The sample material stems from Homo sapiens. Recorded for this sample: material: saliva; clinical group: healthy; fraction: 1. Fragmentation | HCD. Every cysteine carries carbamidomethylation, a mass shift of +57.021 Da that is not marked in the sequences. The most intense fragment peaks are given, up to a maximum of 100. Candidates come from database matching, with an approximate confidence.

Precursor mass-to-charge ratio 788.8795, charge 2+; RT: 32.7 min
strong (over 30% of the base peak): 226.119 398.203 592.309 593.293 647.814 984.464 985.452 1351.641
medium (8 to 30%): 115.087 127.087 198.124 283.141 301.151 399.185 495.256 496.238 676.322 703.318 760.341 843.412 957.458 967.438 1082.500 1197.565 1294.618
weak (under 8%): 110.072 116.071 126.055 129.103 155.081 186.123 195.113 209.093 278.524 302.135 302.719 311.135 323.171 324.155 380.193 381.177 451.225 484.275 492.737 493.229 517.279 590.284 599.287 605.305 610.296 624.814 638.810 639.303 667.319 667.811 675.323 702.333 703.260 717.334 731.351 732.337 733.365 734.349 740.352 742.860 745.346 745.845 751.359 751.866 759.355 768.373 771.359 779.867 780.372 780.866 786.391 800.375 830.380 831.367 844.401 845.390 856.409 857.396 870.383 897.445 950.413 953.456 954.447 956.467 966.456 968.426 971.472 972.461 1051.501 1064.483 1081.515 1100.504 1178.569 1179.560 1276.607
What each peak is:
301.151 y3 +PQG
398.203 y4 +P
495.256 y5 +P
592.309 y6 +P
786.391 y8 +GH
843.412 y9 +G
971.472 y10 +Q
1100.504 y11 +Q[+0.9840]
1197.565 y12 +P
599.287 y12(2+)
1294.618 y13 +P
647.814 y13(2+)
1351.641 y14 +G
676.322 y14(2+)
740.352 y15(2+) +Q
226.119 b2 +PQ
283.141 b3 +G
380.193 b4 +P
734.349 b7 +PQ[+0.9840]Q
985.452 b10 +GGH
493.229 b10(2+)
1082.500 b11 +P
1179.560 b12 +P
590.284 b12(2+)
1276.607 b13 +P
638.810 b13(2+)
751.359 b15(2+) +PQ
381.177 y4-NH3
954.447 y10-NH3
639.303 y13-NH3(2+)
667.811 y14-NH3(2+)
209.093 b2-NH3
830.380 b9-H2O
831.367 b9-NH3
967.438 b10-H2O
968.426 b10-NH3
1064.483 b11-H2O
198.124 a2
957.458 a10
779.867 p-H2O(2+)
780.372 p-NH3(2+)
127.087 internal GP-CO
155.081 internal GP
195.113 internal PP
323.171 internal PPQ
324.155 internal PPQ[+0.9840]
517.279 internal PPPPQ
110.072 imm(H)
751.866 b15(2+) iso1
Possible identities:
1. PQGPPQ[+0.9840]QGGHPPPPQG (confidence 50%)
2. PQGPPQQ[+0.9840]GGHPPPPQG (confidence 45%)
Species: Homo sapiens | Precursor neutral mass: 1575.744 Da